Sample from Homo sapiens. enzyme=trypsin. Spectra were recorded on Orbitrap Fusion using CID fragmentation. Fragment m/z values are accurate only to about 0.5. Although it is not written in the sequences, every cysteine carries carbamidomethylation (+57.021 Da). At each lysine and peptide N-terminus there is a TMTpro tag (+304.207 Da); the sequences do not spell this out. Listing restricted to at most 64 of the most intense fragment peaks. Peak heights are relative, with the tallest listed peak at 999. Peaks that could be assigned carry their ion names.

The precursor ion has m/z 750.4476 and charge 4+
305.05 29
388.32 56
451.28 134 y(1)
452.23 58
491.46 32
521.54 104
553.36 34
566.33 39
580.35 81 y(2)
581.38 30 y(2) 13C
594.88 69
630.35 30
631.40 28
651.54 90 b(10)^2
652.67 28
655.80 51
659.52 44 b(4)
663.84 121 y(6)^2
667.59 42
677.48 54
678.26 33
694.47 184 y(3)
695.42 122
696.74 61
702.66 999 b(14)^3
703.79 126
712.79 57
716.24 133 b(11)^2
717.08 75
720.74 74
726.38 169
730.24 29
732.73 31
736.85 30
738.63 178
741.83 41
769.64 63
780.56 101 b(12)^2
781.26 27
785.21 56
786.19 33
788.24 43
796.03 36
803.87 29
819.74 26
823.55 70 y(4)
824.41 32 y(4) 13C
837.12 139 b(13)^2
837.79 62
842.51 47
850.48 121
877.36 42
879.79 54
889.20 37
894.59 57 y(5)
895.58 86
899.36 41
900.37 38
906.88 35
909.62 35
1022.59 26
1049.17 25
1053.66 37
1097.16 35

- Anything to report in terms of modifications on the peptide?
  No modification to report.

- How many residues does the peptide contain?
  A total of 19 residues.

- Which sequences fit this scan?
  GALLLSSIELEELKAENEK
Probability: 0.99
Not ruled out: none